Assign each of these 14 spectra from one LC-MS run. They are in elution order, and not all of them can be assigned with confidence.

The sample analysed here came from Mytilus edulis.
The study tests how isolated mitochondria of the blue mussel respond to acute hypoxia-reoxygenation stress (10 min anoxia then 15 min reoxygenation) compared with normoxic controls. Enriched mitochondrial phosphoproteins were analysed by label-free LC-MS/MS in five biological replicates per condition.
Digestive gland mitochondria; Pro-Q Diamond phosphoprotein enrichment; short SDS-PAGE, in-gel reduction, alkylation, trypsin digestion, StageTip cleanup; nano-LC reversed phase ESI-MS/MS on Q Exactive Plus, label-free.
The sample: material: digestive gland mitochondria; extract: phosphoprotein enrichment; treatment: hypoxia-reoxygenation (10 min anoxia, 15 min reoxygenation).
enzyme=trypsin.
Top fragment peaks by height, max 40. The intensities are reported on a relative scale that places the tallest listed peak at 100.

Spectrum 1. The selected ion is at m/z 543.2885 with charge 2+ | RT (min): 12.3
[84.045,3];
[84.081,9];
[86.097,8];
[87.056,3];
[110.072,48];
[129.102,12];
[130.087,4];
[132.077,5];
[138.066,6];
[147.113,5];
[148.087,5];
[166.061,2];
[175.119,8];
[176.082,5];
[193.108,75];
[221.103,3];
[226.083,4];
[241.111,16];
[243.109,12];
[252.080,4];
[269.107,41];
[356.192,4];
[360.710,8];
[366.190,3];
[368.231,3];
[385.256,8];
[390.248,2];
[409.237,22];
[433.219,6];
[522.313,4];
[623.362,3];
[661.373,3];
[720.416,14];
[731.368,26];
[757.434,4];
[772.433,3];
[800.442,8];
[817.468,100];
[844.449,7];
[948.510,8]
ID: HMPPTHPIR 0.99
Mods: none | Molecular formula: C48H76N16O11S | Cleavages seen: 7 of 8
Peak identities: 175.119 -> y1 +R | 385.256 -> y3 +PI | 522.313 -> y4 +H | 623.362 -> y5 +T | 720.416 -> y6 +P | 360.710 -> y6++ | 817.468 -> y7 +P | 409.237 -> y7++ | 948.510 -> y8 +M | 269.107 -> b2 +HM | 368.231 -> y3-NH3 | 800.442 -> y7-NH3 | 241.111 -> a2 | 433.219 -> int. PPTH | 86.097 -> imm L/I | 110.072 -> imm H

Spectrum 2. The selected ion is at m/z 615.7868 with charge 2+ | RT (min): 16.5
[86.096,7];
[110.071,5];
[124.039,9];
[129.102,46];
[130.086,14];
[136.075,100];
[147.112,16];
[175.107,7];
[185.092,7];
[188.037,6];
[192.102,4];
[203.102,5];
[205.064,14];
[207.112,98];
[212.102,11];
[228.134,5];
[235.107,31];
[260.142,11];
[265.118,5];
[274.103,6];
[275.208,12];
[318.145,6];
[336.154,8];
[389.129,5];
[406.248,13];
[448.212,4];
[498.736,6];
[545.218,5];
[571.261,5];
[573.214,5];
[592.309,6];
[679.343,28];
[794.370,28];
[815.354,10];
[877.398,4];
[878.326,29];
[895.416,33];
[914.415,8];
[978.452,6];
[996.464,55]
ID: AYTTDSGEMKK 0.99
Mods: none | Molecular formula: C51H83N13O20S | Cleavages seen: 8 of 10
Peak identities: 147.112 -> y1 +K | 275.208 -> y2 +K | 406.248 -> y3 +M | 592.309 -> y5 +GE | 679.343 -> y6 +S | 794.370 -> y7 +D | 895.416 -> y8 +T | 448.212 -> y8++ | 996.464 -> y9 +T | 498.736 -> y9++ | 235.107 -> b2 +AY | 336.154 -> b3 +T | 129.102 -> y1-H2O | 130.086 -> y1-NH3 | 877.398 -> y8-H2O | 978.452 -> y9-H2O | 571.261 -> y10-H2O++ | 318.145 -> b3-H2O | 207.112 -> a2 | 175.107 -> int. TT-CO | 185.092 -> int. TT-H2O | 203.102 -> int. TT | 260.142 -> int. MK | 265.118 -> int. YT | 274.103 -> int. SGE | 389.129 -> int. DSGE | 136.075 -> imm Y

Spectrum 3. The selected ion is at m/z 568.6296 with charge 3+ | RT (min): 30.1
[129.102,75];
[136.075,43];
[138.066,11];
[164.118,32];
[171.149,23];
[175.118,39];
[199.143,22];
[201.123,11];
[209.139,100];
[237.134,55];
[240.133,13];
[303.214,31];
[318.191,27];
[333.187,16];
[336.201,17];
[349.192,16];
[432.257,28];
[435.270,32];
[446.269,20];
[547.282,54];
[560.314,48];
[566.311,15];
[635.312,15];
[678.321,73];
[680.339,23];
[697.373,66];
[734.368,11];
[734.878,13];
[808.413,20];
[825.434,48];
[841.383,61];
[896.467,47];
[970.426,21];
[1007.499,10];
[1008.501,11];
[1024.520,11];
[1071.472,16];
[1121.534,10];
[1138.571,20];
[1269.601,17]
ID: HVVVMNQAQHNLASR 0.99
Mods: none | Molecular formula: C71H118N26O21S | Cleavages seen: 12 of 14
Peak identities: 175.118 -> y1 +R | 333.187 -> y3 +AS | 446.269 -> y4 +L | 560.314 -> y5 +N | 697.373 -> y6 +H | 349.192 -> y6++ | 825.434 -> y7 +Q | 896.467 -> y8 +A | 1024.520 -> y9 +Q | 1138.571 -> y10 +N | 1269.601 -> y11 +M | 635.312 -> y11++ | 734.368 -> y13++ +VV | 237.134 -> b2 +HV | 336.201 -> b3 +V | 435.270 -> b4 +V | 566.311 -> b5 +M | 808.413 -> b7 +NQ | 1007.499 -> b9 +AQ | 680.339 -> y6-NH3 | 1121.534 -> y10-NH3 | 318.191 -> b3-H2O | 209.139 -> a2 | 171.149 -> int. VV-CO | 199.143 -> int. VV | 1008.501 -> b9 M+1

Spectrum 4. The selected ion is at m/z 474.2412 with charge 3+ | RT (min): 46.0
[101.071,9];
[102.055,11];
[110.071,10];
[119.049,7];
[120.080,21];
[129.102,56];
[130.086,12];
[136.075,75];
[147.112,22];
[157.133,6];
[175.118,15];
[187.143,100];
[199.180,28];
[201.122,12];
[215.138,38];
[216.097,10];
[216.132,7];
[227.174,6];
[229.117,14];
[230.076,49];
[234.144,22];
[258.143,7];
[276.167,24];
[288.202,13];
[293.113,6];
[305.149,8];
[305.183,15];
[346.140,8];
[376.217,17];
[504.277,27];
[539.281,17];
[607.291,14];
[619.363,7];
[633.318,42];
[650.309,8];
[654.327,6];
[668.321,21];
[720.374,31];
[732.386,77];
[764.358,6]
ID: FKSQYVEYAASK 0.99
Mods: none | Molecular formula: C66H97N15O20 | Cleavages seen: 8 of 11
Peak identities: 147.112 -> y1 +K | 234.144 -> y2 +S | 305.183 -> y3 +A | 376.217 -> y4 +A | 539.281 -> y5 +Y | 668.321 -> y6 +E | 276.167 -> b2 +FK | 654.327 -> b5 +SQY | 129.102 -> y1-H2O | 130.086 -> y1-NH3 | 216.132 -> y2-H2O | 650.309 -> y6-H2O | 101.071 -> imm Q | 102.055 -> imm E | 120.080 -> imm F | 136.075 -> imm Y

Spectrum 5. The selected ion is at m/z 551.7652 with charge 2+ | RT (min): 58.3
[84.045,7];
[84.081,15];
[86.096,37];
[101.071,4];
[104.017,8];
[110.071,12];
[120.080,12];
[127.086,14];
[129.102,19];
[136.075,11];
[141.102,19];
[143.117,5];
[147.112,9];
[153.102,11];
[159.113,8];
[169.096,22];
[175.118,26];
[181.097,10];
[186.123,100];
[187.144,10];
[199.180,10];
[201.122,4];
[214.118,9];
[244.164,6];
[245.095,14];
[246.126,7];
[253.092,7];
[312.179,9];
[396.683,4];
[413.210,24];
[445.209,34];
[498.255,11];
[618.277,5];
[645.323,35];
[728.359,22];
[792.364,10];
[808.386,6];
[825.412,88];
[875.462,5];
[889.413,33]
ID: NVPM(+15.99)FWHR 0.99
Mods: oxidation on M4 | Molecular formula: C51H71N15O11S | Cleavages seen: 6 of 7
Peak identities: 175.118 -> y1 +R | 312.179 -> y2 +H | 498.255 -> y3 +W | 645.323 -> y4 +F | 792.364 -> y5 +M(+15.99) | 396.683 -> y5++ | 889.413 -> y6 +P | 445.209 -> y6++ | 214.118 -> b2 +NV | 728.359 -> y5-CH4SO | 825.412 -> y6-CH4SO | 413.210 -> y6-CH4SO++ | 186.123 -> a2 | 245.095 -> int. PM(+15.99) | 110.071 -> imm H | 120.080 -> imm F

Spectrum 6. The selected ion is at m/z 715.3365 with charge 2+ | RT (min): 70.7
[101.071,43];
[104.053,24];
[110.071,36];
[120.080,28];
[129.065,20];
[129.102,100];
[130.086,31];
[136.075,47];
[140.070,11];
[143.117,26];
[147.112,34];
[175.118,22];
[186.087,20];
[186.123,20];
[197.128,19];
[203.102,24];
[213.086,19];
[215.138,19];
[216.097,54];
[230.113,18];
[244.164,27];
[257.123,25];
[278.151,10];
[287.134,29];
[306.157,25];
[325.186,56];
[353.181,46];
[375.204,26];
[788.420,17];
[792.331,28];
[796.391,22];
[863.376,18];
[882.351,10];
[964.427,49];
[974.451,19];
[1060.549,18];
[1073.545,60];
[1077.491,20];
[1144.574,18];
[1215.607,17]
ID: (-17.03)-QAAVITAEGDSEGAK 0.90
Mods: cyclisation to pyroglutamate on the N-terminus | Molecular formula: C59H96N16O25 | Cleavages seen: 5 of 14
Peak identities: 147.112 -> y1 +K | 792.331 -> y8 | 863.376 -> y9 +A | 964.427 -> y10 +T | 1077.491 -> y11 +I | 353.181 -> b4 | 129.102 -> y1-H2O | 130.086 -> y1-NH3 | 325.186 -> a4 | 101.071 -> imm Q

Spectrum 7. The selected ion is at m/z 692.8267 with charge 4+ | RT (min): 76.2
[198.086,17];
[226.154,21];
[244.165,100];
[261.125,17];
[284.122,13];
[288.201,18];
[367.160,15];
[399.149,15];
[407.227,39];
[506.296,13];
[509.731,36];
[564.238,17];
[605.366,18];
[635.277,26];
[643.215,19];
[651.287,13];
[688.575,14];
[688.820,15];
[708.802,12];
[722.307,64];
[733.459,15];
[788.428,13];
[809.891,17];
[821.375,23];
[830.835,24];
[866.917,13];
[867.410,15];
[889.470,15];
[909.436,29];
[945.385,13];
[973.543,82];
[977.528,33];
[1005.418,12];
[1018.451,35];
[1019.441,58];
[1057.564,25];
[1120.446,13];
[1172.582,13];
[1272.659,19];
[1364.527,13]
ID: QSVSAERYDPADDEDLDEKVVYPK 0.90
Mods: none | Molecular formula: C119H182N30O46 | Cleavages seen: 7 of 23
Peak identities: 244.165 -> y2 +PK | 407.227 -> y3 +Y | 506.296 -> y4 +V | 605.366 -> y5 +V | 733.459 -> y6 +K | 977.528 -> y8 +DE | 866.917 -> y15++ | 226.154 -> y2-H2O | 198.086 -> b2-H2O | 1018.451 -> b9-H2O | 1019.441 -> b9-NH3 | 509.731 -> b9-H2O++ | 651.287 -> b12-H2O++ | 708.802 -> b13-H2O++ | 830.835 -> b15-H2O++ | 945.385 -> b17-NH3++ | 688.575 -> precursor-NH3++++ | 261.125 -> int. YP | 284.122 -> int. DPA | 399.149 -> int. DPAD | 564.238 -> int. ERYD | 643.215 -> int. PADDED | 688.820 -> precursor-NH3++++ M+1

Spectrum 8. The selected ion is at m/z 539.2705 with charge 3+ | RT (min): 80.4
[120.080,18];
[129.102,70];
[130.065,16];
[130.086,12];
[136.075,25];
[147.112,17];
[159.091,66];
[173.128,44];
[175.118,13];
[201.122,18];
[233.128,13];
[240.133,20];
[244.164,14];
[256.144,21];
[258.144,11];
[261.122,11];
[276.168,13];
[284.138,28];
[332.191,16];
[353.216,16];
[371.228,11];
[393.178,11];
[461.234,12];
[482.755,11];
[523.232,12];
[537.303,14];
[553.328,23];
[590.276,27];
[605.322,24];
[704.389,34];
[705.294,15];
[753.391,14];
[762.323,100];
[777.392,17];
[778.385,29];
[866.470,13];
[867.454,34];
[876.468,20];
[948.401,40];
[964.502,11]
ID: EKLSIPWGDEENAK 0.99
Mods: none | Molecular formula: C71H110N18O25 | Cleavages seen: 9 of 13
Peak identities: 147.112 -> y1 +K | 332.191 -> y3 +NA | 461.234 -> y4 +E | 590.276 -> y5 +E | 762.323 -> y7 +GD | 948.401 -> y8 +W | 523.232 -> y9++ +P | 258.144 -> b2 +EK | 371.228 -> b3 +L | 129.102 -> y1-H2O | 130.086 -> y1-NH3 | 201.122 -> y2-NH3 | 240.133 -> b2-H2O | 353.216 -> b3-H2O | 553.328 -> b5-H2O | 256.144 -> int. PW-CO | 284.138 -> int. PW | 159.091 -> imm W

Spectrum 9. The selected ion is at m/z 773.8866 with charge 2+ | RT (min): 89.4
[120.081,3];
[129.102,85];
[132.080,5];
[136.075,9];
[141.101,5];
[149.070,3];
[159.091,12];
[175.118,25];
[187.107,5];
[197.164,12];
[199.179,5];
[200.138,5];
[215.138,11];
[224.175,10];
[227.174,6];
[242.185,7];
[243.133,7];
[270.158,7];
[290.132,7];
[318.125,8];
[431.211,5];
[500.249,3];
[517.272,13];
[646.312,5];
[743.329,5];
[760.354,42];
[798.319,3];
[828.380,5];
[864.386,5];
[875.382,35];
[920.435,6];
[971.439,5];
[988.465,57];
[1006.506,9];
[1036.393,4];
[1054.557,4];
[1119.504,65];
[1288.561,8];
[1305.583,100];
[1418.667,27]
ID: KIWMLDNENLDR 0.99
Mods: none | Molecular formula: C67H107N19O21S | Cleavages seen: 9 of 11
Peak identities: 175.118 -> y1 +R | 517.272 -> y4 +NLD | 646.312 -> y5 +E | 760.354 -> y6 +N | 875.382 -> y7 +D | 988.465 -> y8 +L | 1119.504 -> y9 +M | 1305.583 -> y10 +W | 1418.667 -> y11 +I | 242.185 -> b2 +KI | 500.249 -> y4-NH3 | 743.329 -> y6-NH3 | 971.439 -> y8-NH3 | 1288.561 -> y10-NH3 | 224.175 -> b2-H2O | 290.132 -> int. WM-CO | 318.125 -> int. WM | 431.211 -> int. IWM | 159.091 -> imm W

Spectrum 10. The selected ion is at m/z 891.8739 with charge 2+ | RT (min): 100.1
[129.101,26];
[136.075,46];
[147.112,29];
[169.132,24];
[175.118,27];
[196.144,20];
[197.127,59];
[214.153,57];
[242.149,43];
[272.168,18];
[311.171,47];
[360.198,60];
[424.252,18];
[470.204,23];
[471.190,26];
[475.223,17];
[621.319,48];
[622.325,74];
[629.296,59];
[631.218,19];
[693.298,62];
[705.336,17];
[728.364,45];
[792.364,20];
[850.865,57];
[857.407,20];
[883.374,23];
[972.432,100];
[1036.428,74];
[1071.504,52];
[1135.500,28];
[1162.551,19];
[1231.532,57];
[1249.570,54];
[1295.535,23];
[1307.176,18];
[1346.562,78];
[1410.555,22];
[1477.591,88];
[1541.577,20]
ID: QLMDC(+57.02)VDEVAM(+15.99)DANR 0.99
Mods: carbamidomethylation on C5 and oxidation on M11 | Molecular formula: C69H115N21O28S3 | Cleavages seen: 10 of 14
Peak identities: 175.118 -> y1 +R | 360.198 -> y3 +AN | 475.223 -> y4 +D | 693.298 -> y6 +AM(+15.99) | 792.364 -> y7 +V | 1036.428 -> y9 +DE | 1135.500 -> y10 +V | 1295.535 -> y11 +C(+57.02) | 1410.555 -> y12 +D | 242.149 -> b2 +QL | 629.296 -> y6-CH4SO | 728.364 -> y7-CH4SO | 857.407 -> y8-CH4SO | 972.432 -> y9-CH4SO | 1071.504 -> y10-CH4SO | 1231.532 -> y11-CH4SO | 1346.562 -> y12-CH4SO | 1477.591 -> y13-CH4SO | 470.204 -> b4-H2O | 471.190 -> b4-NH3 | 631.218 -> b5-NH3 | 214.153 -> a2

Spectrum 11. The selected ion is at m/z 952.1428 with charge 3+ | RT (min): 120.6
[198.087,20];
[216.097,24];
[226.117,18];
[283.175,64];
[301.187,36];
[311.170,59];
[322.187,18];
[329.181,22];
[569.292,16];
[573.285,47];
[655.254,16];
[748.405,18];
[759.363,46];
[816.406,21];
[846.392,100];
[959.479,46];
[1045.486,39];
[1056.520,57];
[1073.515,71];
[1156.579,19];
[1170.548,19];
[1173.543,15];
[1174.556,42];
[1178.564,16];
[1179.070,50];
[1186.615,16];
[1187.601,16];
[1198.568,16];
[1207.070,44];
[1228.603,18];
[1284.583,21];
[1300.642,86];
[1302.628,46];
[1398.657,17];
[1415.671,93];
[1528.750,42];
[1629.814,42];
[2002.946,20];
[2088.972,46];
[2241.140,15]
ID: AGSIIGPAVSENETIDNLNLSWNHFR 0.99
Mods: none | Molecular formula: C125H192N36O41 | Cleavages seen: 16 of 25
Peak identities: 322.187 -> y2 +FR | 573.285 -> y4 +NH | 759.363 -> y5 +W | 846.392 -> y6 +S | 959.479 -> y7 +L | 1073.515 -> y8 +N | 1186.615 -> y9 +L | 1300.642 -> y10 +N | 1415.671 -> y11 +D | 1528.750 -> y12 +I | 1629.814 -> y13 +T | 2088.972 -> y17 | 1178.564 -> y20++ +PAV | 1207.070 -> y21++ +G | 216.097 -> b3 +AGS | 329.181 -> b4 +I | 1398.657 -> y11-NH3 | 1198.568 -> y21-NH3++ | 198.087 -> b3-H2O | 311.170 -> b4-H2O | 301.187 -> a4 | 226.117 -> int. GPA

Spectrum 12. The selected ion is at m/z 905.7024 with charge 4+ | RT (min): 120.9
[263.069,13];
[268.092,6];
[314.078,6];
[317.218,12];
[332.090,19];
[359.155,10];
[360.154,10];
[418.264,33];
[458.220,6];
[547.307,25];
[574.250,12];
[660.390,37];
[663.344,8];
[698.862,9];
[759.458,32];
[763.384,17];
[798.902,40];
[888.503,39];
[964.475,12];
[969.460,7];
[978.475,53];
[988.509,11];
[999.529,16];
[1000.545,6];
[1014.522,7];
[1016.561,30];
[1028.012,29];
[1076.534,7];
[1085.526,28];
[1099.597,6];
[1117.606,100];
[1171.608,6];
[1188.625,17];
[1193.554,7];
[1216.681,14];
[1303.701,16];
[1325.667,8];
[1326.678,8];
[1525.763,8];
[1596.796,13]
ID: GPVNTDKYLSIHAEAPDFVDM(+15.99)SVTQEVLETGIK 0.99
Mods: oxidation on M21 | Molecular formula: C159H251N39O55S | Cleavages seen: 19 of 32
Peak identities: 317.218 -> y3 +GIK | 418.264 -> y4 +T | 547.307 -> y5 +E | 660.390 -> y6 +L | 759.458 -> y7 +V | 888.503 -> y8 +E | 1016.561 -> y9 +Q | 1117.606 -> y10 +T | 1216.681 -> y11 +V | 1303.701 -> y12 +S | 988.509 -> b9 | 1188.625 -> b11 +SI | 663.344 -> b12++ +H | 698.862 -> b13++ +A | 1525.763 -> b14 +E | 763.384 -> b14++ | 1596.796 -> b15 +A | 798.902 -> b15++ | 978.475 -> b18++ +PDF | 1028.012 -> b19++ +V | 1085.526 -> b20++ +D | 999.529 -> y9-NH3 | 1099.597 -> y10-H2O | 1193.554 -> b22-H2O++ | 263.069 -> int. DM(+15.99) | 359.155 -> int. TQE | 360.154 -> int. PDF | 458.220 -> int. VTQE | 574.250 -> int. PDFVD

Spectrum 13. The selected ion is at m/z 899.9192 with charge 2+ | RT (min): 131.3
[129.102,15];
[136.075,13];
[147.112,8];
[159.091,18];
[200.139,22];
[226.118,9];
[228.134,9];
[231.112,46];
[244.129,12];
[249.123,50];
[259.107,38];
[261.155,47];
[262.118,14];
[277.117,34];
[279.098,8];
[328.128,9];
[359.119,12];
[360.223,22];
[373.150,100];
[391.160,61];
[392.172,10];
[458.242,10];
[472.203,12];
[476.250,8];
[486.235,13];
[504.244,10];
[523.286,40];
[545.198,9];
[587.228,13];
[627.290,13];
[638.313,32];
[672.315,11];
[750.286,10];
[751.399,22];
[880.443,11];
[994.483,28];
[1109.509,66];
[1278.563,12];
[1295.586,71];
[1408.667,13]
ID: EFNLWDNELDYVNK 0.99
Mods: none | Molecular formula: C82H115N19O27 | Cleavages seen: 12 of 13
Peak identities: 147.112 -> y1 +K | 261.155 -> y2 +N | 360.223 -> y3 +V | 523.286 -> y4 +Y | 638.313 -> y5 +D | 751.399 -> y6 +L | 880.443 -> y7 +E | 994.483 -> y8 +N | 1109.509 -> y9 +D | 1295.586 -> y10 +W | 1408.667 -> y11 +L | 277.117 -> b2 +EF | 391.160 -> b3 +N | 504.244 -> b4 +L | 129.102 -> y1-H2O | 244.129 -> y2-NH3 | 1278.563 -> y10-NH3 | 259.107 -> b2-H2O | 373.150 -> b3-H2O | 486.235 -> b4-H2O | 672.315 -> b5-H2O | 249.123 -> a2 | 476.250 -> a4 | 200.139 -> int. NL-CO | 228.134 -> int. NL | 262.118 -> int. FN | 279.098 -> int. DY | 359.119 -> int. DNE | 472.203 -> int. DNEL | 545.198 -> int. WDNE | 136.075 -> imm Y | 159.091 -> imm W

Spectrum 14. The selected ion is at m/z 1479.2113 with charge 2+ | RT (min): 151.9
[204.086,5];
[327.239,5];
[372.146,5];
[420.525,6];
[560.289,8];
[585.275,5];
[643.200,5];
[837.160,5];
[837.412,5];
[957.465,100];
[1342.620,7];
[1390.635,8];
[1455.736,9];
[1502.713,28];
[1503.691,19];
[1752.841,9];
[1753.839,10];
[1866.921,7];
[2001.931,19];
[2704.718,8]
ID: DAGLTFSDGDILHILTSEDPNWWQAR 0.60
Peak identities: 560.289 -> y4 | 957.465 -> y7 +PNW | 1502.713 -> y12 | 1752.841 -> y14 +HI | 1342.620 -> b13 | 1455.736 -> b14 +I | 1753.839 -> y14 M+1